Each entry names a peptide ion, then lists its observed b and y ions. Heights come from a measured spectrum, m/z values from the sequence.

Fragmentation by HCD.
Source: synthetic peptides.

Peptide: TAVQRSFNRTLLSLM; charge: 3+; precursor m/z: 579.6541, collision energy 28
```
#1 150.058;50 <y1>
#2 173.092;5 <b2>
#3 263.142;10 <y2>
#4 350.174;2 <y3>
#5 463.258;1 <y4>
#6 474.271;1 <y8 2+>
#7 530.786;1 <b9 2+>
#8 637.852;5 <b11 2+>
#9 694.394;20 <b12 2+>
#10 733.401;6 <y12 2+>
#11 737.910;81 <b13 2+>
#12 782.935;16 <y13 2+>
#13 794.452;100 <b14 2+>
#14 818.454;3 <y14 2+>
```

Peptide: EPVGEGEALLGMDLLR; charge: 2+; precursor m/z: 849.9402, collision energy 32
```
#1 175.119;22 <y1>
#2 227.103;11 <b2>
#3 288.203;8 <y2>
#4 326.171;4 <b3>
#5 383.193;10 <b4>
#6 401.287;35 <y3>
#7 512.235;5 <b5>
#8 516.314;15 <y4>
#9 569.257;4 <b6>
#10 647.354;12 <y5>
#11 687.358;4 <y13 2+>
#12 698.299;3 <b7>
#13 704.376;100 <y6>
#14 736.893;1 <y14 2+>
#15 769.336;3 <b8>
#16 785.419;6 <y15 2+>
#17 817.460;76 <y7>
#18 882.420;3 <b9>
#19 930.544;51 <y8>
#20 995.504;2 <b10>
#21 1001.581;66 <y9>
#22 1130.624;19 <y10>
#23 1187.645;90 <y11>
#24 1316.688;13 <y12>
#25 1373.709;53 <y13>
#26 1472.778;12 <y14>
```

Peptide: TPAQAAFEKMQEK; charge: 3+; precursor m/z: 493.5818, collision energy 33
```
#1 147.113;28 <y1>
#2 199.108;29 <b2>
#3 268.131;2 <y4 2+>
#4 270.145;9 <b3>
#5 276.155;13 <y2>
#6 332.178;9 <y5 2+>
#7 396.700;4 <y6 2+>
#8 398.203;9 <b4>
#9 404.214;11 <y3>
#10 469.241;8 <b5>
#11 470.234;22 <y7 2+>
#12 505.752;17 <y8 2+>
#13 535.254;49 <y4>
#14 538.266;1 <b10 2+>
#15 540.278;8 <b6>
#16 541.271;46 <y9 2+>
#17 602.295;1 <b11 2+>
#18 605.300;37 <y10 2+>
#19 640.819;100 <y11 2+>
#20 663.349;34 <y5>
#21 687.346;2 <b7>
#22 689.345;34 <y12 2+>
#23 792.392;26 <y6>
#24 816.389;2 <b8>
#25 939.460;28 <y7>
#26 1010.498;21 <y8>
#27 1081.535;27 <y9>
#28 1209.593;2 <y10>
#29 1280.630;2 <y11>
```

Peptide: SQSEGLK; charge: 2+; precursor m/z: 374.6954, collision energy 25
```
#1 147.113;10 <y1>
#2 216.098;28 <b2>
#3 260.197;3 <y2>
#4 303.130;1 <b3>
#5 317.218;12 <y3>
#6 331.179;4 <y6 2+>
#7 446.261;6 <y4>
#8 533.293;100 <y5>
#9 661.352;5 <y6>
```

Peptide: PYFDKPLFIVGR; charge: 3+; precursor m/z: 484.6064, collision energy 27
```
#1 166.108;1 <y3 2+>
#2 175.119;3 <y1>
#3 222.650;2 <y4 2+>
#4 232.140;10 <y2>
#5 261.123;33 <b2>
#6 296.184;2 <y5 2+>
#7 331.209;31 <y3>
#8 374.687;5 <b6 2+>
#9 401.253;16 <y7 2+>
#10 408.192;4 <b3>
#11 431.229;15 <b7 2+>
#12 444.293;41 <y4>
#13 465.300;20 <y8 2+>
#14 504.763;12 <b8 2+>
#15 522.814;13 <y9 2+>
#16 523.219;9 <b4>
#17 561.305;3 <b9 2+>
#18 591.361;48 <y5>
#19 596.348;100 <y10 2+>
#20 651.314;8 <b5>
#21 677.880;92 <y11 2+>
#22 704.445;12 <y6>
#23 801.498;67 <y7>
#24 861.451;4 <b7>
#25 929.593;3 <y8>
#26 1008.519;4 <b8>
#27 1044.620;4 <y9>
```

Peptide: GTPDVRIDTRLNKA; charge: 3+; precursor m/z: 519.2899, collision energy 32
```
#1 159.076;13 <b2>
#2 218.150;1 <y2>
#3 301.193;1 <y5 2+>
#4 351.716;44 <y6 2+>
#5 543.823;1 <y9 2+>
#6 593.357;58 <y10 2+>
#7 650.870;9 <y11 2+>
#8 669.860;1 <b12 2+>
#9 699.397;100 <y12 2+>
#10 702.426;7 <y6>
#11 733.907;2 <b13 2+>
#12 854.437;6 <b8>
#13 930.537;1 <y8>
```

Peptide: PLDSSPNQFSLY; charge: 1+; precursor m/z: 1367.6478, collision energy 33
```
#1 211.144;20 <b2>
#2 295.165;4 <y2>
#3 326.171;100 <b3>
#4 413.203;38 <b4>
#5 500.235;65 <b5>
#6 597.288;13 <b6>
#7 657.324;10 <y5>
#8 711.331;34 <b7>
#9 839.389;54 <b8>
#10 868.420;65 <y7>
#11 955.452;7 <y8>
#12 986.458;25 <b9>
#13 1073.490;16 <b10>
#14 1186.574;7 <b11>
```

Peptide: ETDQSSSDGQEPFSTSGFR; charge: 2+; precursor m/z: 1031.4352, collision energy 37
```
#1 175.119;15 <y1>
#2 231.098;5 <b2>
#3 322.187;3 <y2>
#4 379.209;10 <y3>
#5 466.241;17 <y4>
#6 474.183;2 <b4>
#7 561.215;3 <b5>
#8 567.289;14 <y5>
#9 654.321;21 <y6>
#10 801.389;6 <y7>
#11 898.442;100 <y8>
#12 1027.484;20 <y9>
#13 1155.543;3 <y10>
#14 1212.564;35 <y11>
#15 1327.591;11 <y12>
#16 1414.623;11 <y13>
#17 1501.655;10 <y14>
#18 1588.687;10 <y15>
```

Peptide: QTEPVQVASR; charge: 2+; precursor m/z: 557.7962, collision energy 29
```
#1 175.119;6 <y1>
#2 230.114;76 <b2>
#3 262.151;8 <y2>
#4 330.195;2 <y6 2+>
#5 333.188;34 <y3>
#6 359.156;11 <b3>
#7 378.722;80 <y7 2+>
#8 432.257;31 <y4>
#9 443.243;3 <y8 2+>
#10 560.315;43 <y5>
#11 659.383;8 <y6>
#12 683.336;3 <b6>
#13 756.436;100 <y7>
#14 885.479;42 <y8>
#15 986.527;5 <y9>
```

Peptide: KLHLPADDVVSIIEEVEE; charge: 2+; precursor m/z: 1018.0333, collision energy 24
```
#1 148.060;1 <y1>
#2 242.186;2 <b2>
#3 277.103;7 <y2>
#4 376.171;7 <y3>
#5 379.245;4 <b3>
#6 492.329;18 <b4>
#7 505.214;6 <y4>
#8 544.809;1 <b10 2+>
#9 588.325;3 <b11 2+>
#10 634.257;10 <y5>
#11 644.867;8 <b12 2+>
#12 660.419;1 <b6>
#13 701.409;13 <b13 2+>
#14 747.341;10 <y6>
#15 765.930;23 <b14 2+>
#16 775.446;4 <b7>
#17 830.451;83 <b15 2+>
#18 860.425;2 <y7>
#19 879.985;100 <b16 2+>
#20 890.473;3 <b8>
#21 944.507;64 <b17 2+>
#22 947.457;4 <y8>
#23 953.986;1 <y17 2+>
#24 989.541;4 <b9>
#25 1046.525;1 <y9>
#26 1088.610;12 <b10>
#27 1145.594;1 <y10>
#28 1175.642;3 <b11>
#29 1288.726;9 <b12>
#30 1401.810;4 <b13>
#31 1530.853;1 <b14>
```